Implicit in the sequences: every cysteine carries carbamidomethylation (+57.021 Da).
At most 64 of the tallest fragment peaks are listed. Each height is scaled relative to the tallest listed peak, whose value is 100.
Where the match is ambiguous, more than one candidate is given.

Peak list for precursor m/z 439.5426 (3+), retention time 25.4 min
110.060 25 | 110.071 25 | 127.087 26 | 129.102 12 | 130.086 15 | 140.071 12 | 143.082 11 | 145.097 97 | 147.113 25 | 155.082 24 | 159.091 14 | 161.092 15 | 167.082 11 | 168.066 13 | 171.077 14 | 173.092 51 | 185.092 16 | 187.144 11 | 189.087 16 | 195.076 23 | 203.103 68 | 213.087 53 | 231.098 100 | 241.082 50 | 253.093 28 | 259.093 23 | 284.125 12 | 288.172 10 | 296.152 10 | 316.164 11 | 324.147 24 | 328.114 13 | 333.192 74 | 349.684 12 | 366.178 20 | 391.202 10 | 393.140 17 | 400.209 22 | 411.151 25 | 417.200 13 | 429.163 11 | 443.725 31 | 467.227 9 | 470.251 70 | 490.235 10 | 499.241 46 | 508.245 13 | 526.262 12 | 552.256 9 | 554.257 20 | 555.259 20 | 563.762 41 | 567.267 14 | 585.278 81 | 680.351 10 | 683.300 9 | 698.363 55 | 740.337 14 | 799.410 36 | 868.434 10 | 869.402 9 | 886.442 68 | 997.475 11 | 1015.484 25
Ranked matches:
  ATEESTLDHWK | 0.99
Calculated mass: 1315.6044 Da | Explained intensity: 81% | Bonds covered: 9 of 10 | Measured neutral mass: 1315.606 Da
Matched peaks: {"231.098": "internal TE", "145.097": "a2", "585.278": "y4", "333.192": "y2", "470.251": "y3", "203.103": "internal TE-CO", "886.442": "y7", "698.363": "y5", "213.087": "internal TE-H2O", "173.092": "b2", "241.082": "internal EE-H2O", "499.241": "y8-H2O^2+", "563.762": "y9-H2O^2+", "799.410": "y6", "443.725": "y7^2+", "253.093": "internal DH", "110.071": "immonium H", "147.113": "y1", "1015.484": "y8", "155.082": "b2-H2O", "324.147": "internal HW", "259.093": "internal EE", "400.209": "y6^2+", "366.178": "internal LDH", "189.087": "internal ST", "130.086": "y1-NH3", "161.092": "internal ST-CO", "159.091": "immonium W", "171.077": "internal ST-H2O", "567.267": "y4-H2O", "417.200": "internal STLD", "508.245": "y8^2+", "284.125": "b3-H2O", "129.102": "y1-H2O", "349.684": "y5^2+", "316.164": "y2-NH3", "997.475": "y8-H2O", "680.351": "y5-H2O", "868.434": "y7-H2O", "391.202": "y6-H2O^2+", "296.152": "internal HW-CO", "467.227": "internal TLDH", "552.256": "internal LDHW"}

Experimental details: The sample: run type: standard. Fragmentation method: HCD. Material: synthetic peptides.